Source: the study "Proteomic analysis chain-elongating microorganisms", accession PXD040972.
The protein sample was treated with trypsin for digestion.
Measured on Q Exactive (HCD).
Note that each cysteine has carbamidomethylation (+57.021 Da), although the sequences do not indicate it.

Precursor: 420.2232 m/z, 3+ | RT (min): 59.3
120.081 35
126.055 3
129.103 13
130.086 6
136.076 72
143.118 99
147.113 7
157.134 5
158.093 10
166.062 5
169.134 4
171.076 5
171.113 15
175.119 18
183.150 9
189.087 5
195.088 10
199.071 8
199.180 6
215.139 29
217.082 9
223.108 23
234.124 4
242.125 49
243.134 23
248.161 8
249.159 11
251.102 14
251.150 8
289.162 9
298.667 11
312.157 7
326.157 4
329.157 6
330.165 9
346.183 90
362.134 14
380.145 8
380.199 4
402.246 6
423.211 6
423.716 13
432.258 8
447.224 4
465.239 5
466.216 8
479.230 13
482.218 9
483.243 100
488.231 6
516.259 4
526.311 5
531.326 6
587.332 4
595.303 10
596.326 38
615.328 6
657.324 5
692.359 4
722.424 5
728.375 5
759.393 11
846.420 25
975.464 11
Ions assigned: 175.119 y1 | 289.162 y3 | 346.183 y4 | 483.243 y5 | 242.125 y5++ | 596.326 y6 | 298.667 y6++ | 759.393 y7 | 380.199 y7++ | 846.420 y8 | 423.716 y8++ | 975.464 y9 | 488.231 y9++ | 171.113 b2 | 158.093 y1-NH3 | 329.157 y4-NH3 | 466.216 y5-NH3 | 479.230 y9-H2O++ | 143.118 a2 | 189.087 int ES-CO | 195.088 int HG | 199.071 int ES-H2O | 215.139 int IE-CO | 217.082 int ES | 223.108 int SY-CO | 243.134 int IE | 251.102 int SY | 251.150 int IH | 312.157 int IES-H2O | 330.165 int IES | 362.134 int ESY-H2O | 380.145 int ESY | 136.076 imm Y
Peptide call: GLIESYIHGGGR - 0.99
PTMs: none | Explained intensity: 78% | Cleavages seen: 9 of 11 | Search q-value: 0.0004